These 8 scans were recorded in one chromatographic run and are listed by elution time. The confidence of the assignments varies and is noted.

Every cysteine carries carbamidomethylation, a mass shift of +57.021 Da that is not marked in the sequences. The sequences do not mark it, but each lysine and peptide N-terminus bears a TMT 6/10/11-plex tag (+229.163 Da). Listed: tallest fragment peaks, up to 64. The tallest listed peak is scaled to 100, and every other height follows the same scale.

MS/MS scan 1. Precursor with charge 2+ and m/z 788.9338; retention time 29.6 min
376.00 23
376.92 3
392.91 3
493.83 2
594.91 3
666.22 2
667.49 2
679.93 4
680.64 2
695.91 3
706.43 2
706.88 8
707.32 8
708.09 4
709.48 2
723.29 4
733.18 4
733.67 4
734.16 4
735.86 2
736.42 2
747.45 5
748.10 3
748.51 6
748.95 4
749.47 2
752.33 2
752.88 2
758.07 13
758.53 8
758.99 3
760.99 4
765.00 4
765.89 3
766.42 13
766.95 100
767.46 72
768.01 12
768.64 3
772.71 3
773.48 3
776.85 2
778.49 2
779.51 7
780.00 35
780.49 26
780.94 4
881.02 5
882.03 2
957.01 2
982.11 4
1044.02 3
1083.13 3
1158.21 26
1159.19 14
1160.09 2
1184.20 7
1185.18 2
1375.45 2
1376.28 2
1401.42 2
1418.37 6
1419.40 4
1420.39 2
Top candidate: YTTTSSSSR[Deamidated]K [70%]; another sequence or form [30%]
Peak identities:
* 780.00 = precursor-H2O++
* 780.49 = precursor-NH3++
* 376.00 = y_1
* 707.32 = y_4
* 982.11 = y_7
* 765.00 = b_5-H2O
* 695.91 = b_4
* 376.92 = y_1 isotope
* 392.91 = b_1
* 594.91 = b_3
* 493.83 = b_2
* 957.01 = b_7

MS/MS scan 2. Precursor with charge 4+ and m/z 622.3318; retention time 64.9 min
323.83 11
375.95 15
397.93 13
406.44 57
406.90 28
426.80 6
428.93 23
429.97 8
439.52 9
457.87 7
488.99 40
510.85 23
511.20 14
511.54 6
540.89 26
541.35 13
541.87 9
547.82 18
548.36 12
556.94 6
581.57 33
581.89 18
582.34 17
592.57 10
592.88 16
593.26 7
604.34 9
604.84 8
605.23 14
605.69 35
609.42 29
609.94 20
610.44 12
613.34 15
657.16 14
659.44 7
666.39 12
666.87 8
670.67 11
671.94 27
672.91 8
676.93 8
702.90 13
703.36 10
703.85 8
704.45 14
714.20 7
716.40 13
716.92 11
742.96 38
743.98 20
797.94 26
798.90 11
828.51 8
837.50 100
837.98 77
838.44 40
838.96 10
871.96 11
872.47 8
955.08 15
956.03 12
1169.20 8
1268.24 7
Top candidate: VDIDAPDVDVHGPDWHLK [85%]; another sequence or form [15%]
Peak identities:
* 837.50 = b_14++
* 406.44 = y_4++
* 488.99 = y_2
* 742.96 = b_5
* 605.69 = y_14+++
* 581.57 = y_13+++
* 671.94 = b_4
* 743.98 = b_5 isotope
* 955.08 = b_7
* 375.95 = y_1
* 511.20 = y_11+++
* 716.40 = y_10++
* 702.90 = b_11++
* 956.03 = b_7 isotope
* 871.96 = y_13++
* 1169.20 = b_9
* 672.91 = b_4 isotope
* 828.51 = b_14-H2O++
* 659.44 = y_9++
* 1268.24 = b_10
* 556.94 = b_3

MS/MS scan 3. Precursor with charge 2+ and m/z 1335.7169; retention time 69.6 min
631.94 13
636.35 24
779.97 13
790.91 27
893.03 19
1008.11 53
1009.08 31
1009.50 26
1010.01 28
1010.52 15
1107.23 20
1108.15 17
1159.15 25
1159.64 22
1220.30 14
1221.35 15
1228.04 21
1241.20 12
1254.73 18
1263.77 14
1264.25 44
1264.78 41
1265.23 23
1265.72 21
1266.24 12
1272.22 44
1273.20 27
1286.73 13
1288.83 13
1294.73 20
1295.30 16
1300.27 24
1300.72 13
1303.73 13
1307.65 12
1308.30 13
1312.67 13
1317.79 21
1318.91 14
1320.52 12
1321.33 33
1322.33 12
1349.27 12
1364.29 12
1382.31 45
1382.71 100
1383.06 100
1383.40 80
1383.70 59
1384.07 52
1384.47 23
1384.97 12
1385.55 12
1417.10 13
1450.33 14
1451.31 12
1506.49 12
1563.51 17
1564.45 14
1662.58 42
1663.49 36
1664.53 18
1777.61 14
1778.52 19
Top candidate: LGEHNIDVLEGNEQ[Deamidated]FINAAK [20%]; LGEHNIDVLEGNEQFINAAK picked at isotope +1 [15%]; another sequence or form [65%]
A deamidated peptide is hard to tell from a heavier isotope of the unmodified one.
Peak identities (best match):
* 1008.11 = b_7
* 1264.25 = y_9
* 1662.58 = y_13
* 1663.49 = y_13 isotope
* 1321.33 = y_10
* 1009.08 = b_7 isotope
* 1107.23 = b_8
* 1778.52 = b_14
* 893.03 = b_6
* 1108.15 = b_8 isotope
* 1563.51 = y_12
* 1450.33 = y_11
* 1564.45 = y_12 isotope
* 1220.30 = b_9
* 1777.61 = y_14
* 631.94 = y_4
* 779.97 = b_5
* 1451.31 = y_11 isotope
* 1322.33 = y_10 isotope
* 1349.27 = b_10

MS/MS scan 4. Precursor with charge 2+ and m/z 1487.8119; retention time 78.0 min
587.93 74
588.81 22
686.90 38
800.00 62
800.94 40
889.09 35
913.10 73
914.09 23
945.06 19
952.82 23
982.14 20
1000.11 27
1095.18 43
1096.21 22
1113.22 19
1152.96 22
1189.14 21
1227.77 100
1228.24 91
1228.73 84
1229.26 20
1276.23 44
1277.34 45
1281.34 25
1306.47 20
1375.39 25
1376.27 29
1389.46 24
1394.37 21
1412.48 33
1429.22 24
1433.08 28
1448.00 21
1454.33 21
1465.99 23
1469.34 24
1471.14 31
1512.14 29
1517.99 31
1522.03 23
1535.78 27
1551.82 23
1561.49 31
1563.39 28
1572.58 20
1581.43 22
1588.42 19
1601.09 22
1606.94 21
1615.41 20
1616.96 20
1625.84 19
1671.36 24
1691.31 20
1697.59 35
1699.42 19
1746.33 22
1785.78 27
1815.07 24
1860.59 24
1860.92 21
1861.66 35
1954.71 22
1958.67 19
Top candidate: ENDVIISINGQSVVSANDVSDVIK picked at isotope +1 [98%]
From protein: Serine protease HTRA1 (HTRA1, Q92743)
Position in protein: 430-453
Peak identities:
* 587.93 = b_3 or y_3
* 913.10 = b_6
* 800.00 = b_5
* 1276.23 = y_10
* 1095.18 = b_8-H2O
* 800.94 = b_5 isotope
* 686.90 = b_4
* 1697.59 = b_14
* 889.09 = y_6
* 1412.48 = b_11
* 1561.49 = y_13
* 1000.11 = b_7
* 1375.39 = y_11
* 1860.59 = y_16
* 914.09 = b_6 isotope
* 1581.43 = b_13-NH3
* 1394.37 = b_11-H2O
* 982.14 = b_7-H2O
* 1113.22 = b_8

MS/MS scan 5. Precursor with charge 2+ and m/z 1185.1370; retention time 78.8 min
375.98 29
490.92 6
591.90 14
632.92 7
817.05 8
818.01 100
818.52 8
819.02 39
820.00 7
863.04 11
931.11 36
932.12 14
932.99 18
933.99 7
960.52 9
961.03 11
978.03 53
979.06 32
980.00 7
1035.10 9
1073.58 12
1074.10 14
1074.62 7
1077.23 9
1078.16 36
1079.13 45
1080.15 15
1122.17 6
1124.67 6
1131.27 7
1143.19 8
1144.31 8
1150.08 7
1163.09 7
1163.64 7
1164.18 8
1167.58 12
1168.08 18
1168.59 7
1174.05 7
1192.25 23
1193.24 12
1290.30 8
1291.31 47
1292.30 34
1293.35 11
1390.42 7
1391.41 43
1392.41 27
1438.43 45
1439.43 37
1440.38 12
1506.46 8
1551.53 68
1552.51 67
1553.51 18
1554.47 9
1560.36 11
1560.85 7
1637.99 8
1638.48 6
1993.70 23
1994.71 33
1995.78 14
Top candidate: AQGFTEDTIVFLPQ[Deamidated]TDK [95%]
From protein: Prostaglandin-H2 D-isomerase (PTGDS, P41222)
Position in protein: 169-185
Peak identities:
* 818.01 = y_5
* 1551.53 = b_12
* 1552.51 = b_12 isotope
* 978.03 = b_7
* 1291.31 = b_10
* 1438.43 = b_11
* 1079.13 = b_8
* 1391.41 = y_10
* 1439.43 = b_11 isotope
* 931.11 = y_6
* 1078.16 = y_7
* 1292.30 = b_10 isotope
* 1994.71 = b_16 isotope
* 979.06 = b_7 isotope
* 375.98 = y_1
* 1392.41 = y_10 isotope
* 1993.70 = b_16
* 1192.25 = b_9
* 1080.15 = b_8 isotope
* 932.12 = y_6 isotope
* 591.90 = y_3
* 1193.24 = b_9 isotope
* 961.03 = b_7-NH3
* 863.04 = b_6
* 1035.10 = y_16++
* 1506.46 = y_11
* 1290.30 = y_9
* 632.92 = b_4
* 490.92 = y_2

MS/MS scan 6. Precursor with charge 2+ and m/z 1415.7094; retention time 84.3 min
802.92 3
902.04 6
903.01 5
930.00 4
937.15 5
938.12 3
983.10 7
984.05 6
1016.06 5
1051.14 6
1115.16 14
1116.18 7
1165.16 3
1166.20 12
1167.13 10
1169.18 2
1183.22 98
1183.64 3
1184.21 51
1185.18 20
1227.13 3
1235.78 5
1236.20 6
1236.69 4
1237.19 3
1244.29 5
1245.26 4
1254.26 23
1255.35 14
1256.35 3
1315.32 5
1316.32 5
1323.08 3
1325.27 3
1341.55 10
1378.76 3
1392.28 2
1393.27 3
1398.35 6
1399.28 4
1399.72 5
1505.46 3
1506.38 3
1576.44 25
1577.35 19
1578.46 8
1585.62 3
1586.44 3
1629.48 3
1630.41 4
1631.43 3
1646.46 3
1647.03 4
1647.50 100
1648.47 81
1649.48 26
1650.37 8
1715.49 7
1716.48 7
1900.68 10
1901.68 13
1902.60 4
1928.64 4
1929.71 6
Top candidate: NVSTGDVNVEM[Oxidation]NAAPGVDLTQLLNN [80%]; another sequence or form [20%]
Peak identities:
* 1647.50 = b_14
* 1183.22 = y_11
* 1648.47 = b_14 isotope
* 1576.44 = b_13
* 1254.26 = y_12
* 1577.35 = b_13 isotope
* 1255.35 = y_12 isotope
* 1115.16 = b_9
* 1901.68 = b_17 isotope
* 1166.20 = y_11-NH3
* 1167.13 = y_11-NH3 isotope
* 1900.68 = b_17
* 1116.18 = b_9 isotope
* 1715.49 = y_16
* 902.04 = b_7
* 1016.06 = b_8
* 903.01 = b_7 isotope
* 1244.29 = b_10
* 1630.41 = b_14-NH3
* 930.00 = y_8
* 1245.26 = b_10 isotope
* 1928.64 = y_18
* 1325.27 = y_13
* 1227.13 = b_10-NH3
* 1631.43 = b_14-NH3 isotope
* 1629.48 = b_14-H2O
* 802.92 = b_6
* 1505.46 = b_12
* 1506.38 = b_12 isotope

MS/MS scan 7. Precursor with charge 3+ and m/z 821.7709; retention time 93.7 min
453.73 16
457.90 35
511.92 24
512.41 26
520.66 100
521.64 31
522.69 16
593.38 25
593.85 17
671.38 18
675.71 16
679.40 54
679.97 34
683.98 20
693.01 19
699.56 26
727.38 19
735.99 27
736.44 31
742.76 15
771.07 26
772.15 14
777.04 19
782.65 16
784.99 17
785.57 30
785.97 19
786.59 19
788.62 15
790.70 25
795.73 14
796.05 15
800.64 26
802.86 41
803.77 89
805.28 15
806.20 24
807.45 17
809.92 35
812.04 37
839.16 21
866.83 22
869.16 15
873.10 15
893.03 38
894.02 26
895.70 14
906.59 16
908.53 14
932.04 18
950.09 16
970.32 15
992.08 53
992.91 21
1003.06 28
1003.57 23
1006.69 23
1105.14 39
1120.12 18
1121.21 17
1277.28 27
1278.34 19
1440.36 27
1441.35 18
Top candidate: IN[Deamidated]LLSHDYGDIVAQ[Deamidated]ELLYR [95%]
From protein: Mesoderm-specific transcript homolog protein (MEST, Q5EB52)
Position in protein: 141-159
Peak identities:
* 679.40 = b_10++
* 992.08 = y_8
* 1105.14 = y_9
* 893.03 = y_7
* 812.04 = b_13-H2O++
* 457.90 = b_2
* 736.44 = b_11++
* 785.57 = b_12++
* 1003.06 = y_17++
* 1277.28 = y_11
* 1440.36 = y_12
* 894.02 = y_7 isotope
* 771.07 = b_5
* 511.92 = b_7++
* 1006.69 = b_16++
* 992.91 = y_8 isotope
* 683.98 = b_4
* 693.01 = y_5
* 1278.34 = y_11 isotope
* 1441.35 = y_12 isotope
* 593.85 = y_15+++ or b_8++
* 950.09 = b_15++
* 772.15 = b_5 isotope

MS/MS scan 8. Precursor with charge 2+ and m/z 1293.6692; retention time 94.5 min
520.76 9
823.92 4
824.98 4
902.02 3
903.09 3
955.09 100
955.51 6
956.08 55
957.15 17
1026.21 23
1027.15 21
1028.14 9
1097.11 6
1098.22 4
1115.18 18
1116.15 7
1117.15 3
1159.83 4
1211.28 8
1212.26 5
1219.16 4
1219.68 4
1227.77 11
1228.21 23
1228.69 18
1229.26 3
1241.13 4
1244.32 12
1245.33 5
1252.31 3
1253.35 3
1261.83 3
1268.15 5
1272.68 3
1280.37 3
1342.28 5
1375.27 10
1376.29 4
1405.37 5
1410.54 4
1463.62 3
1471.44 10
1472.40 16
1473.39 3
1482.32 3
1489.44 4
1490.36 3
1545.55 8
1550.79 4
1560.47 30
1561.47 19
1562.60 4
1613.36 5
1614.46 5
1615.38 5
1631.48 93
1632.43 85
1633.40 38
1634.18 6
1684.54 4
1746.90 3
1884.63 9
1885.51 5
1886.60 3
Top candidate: NVSTGDVNVEMNAAPGVDLTQLL [75%]; another sequence or form [25%]
Peak identities:
* 955.09 = y_9
* 1631.48 = b_14
* 1632.43 = b_14 isotope
* 1560.47 = b_13
* 1026.21 = y_10
* 1561.47 = b_13 isotope
* 1115.18 = b_9
* 1472.40 = b_12-NH3
* 1244.32 = b_10
* 1375.27 = b_11
* 1471.44 = y_14
* 1884.63 = b_17
* 1211.28 = y_12
* 1116.15 = b_9 isotope
* 1342.28 = y_13
* 1212.26 = y_12 isotope
* 1885.51 = b_17 isotope
* 1245.33 = b_10 isotope
* 1684.54 = y_16
* 1376.29 = b_11 isotope
* 1489.44 = b_12
* 1490.36 = b_12 isotope
* 1473.39 = b_12-NH3 isotope

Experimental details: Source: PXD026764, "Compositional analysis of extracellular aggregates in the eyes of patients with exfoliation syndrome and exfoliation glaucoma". Sampled organism(s): Homo sapiens. Lens capsule and aqueous humor from cataract surgery patients with exfoliation syndrome or exfoliation glaucoma were compared with cataract controls using TMT proteomics. The aim was to define the composition of exfoliation material and find biomarkers. Recorded for this sample: material: lens capsule; fraction: 23% acetonitrile elution step. Cleavage enzyme: trypsin. Spectra from Orbitrap Fusion, fragmentation method CID. Fragment m/z values are accurate only to about 0.5.